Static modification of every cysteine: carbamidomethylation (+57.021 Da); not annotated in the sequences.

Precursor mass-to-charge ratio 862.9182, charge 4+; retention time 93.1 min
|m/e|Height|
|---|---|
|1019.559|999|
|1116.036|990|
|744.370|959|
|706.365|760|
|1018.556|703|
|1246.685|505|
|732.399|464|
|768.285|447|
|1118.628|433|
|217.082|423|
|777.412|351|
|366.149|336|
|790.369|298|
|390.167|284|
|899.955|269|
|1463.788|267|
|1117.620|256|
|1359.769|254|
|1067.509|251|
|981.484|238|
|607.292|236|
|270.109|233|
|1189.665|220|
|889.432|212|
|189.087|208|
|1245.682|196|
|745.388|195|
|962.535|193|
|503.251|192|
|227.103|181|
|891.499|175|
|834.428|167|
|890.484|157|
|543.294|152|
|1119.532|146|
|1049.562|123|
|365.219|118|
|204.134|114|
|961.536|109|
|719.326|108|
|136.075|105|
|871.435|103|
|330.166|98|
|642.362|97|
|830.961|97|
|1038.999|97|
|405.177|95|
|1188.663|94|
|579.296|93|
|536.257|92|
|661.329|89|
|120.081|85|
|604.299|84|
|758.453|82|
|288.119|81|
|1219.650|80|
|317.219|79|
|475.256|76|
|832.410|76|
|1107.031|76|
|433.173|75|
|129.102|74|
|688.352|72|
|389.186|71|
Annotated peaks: 365.219 = y3 | 834.428 = y7 | 962.535 = y8 | 1049.562 = y9 | 1463.788 = y13 | 732.399 = y13^2 | 871.435 = y15^2 | 899.955 = y16^2 | 981.484 = y17^2 | 1038.999 = y18^2 | 1067.509 = y19^2 | 1116.036 = y20^2 | 217.082 = b2 | 330.166 = b3 | 719.326 = b6 | 832.410 = b7 | 129.102 = y1-18 | 1107.031 = y20-18^2 | 189.087 = a2 | 270.109 = PGD internal | 288.119 = TGE internal | 390.167 = PEY internal | 433.173 = PGDY internal | 503.251 = IPEY internal | 604.299 = PEYLT internal | 120.081 = imm. F | 136.075 = imm. Y
Candidate: SEIPEYLTGEVPGDYGYDPFGLSKKPEDFAK (0.99)
Modifications: none
Monoisotopic mass: 3447.6398 Da
Precursor mass error: +1.1 ppm
Matched intensity: 37%
Protein: Chlorophyll a-b binding protein, chloroplastic (KIW84_013191, A0A9D5GXR9)
Organism: Pisum sativum

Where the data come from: Organism(s): Lathyrus oleraceus. Experimental condition: material: chloroplast membrane fraction; extract: sucrose gradient membrane fraction, in-gel tryptic digest. The digesting enzyme was trypsin. Mass spectrometer: Orbitrap Eclipse.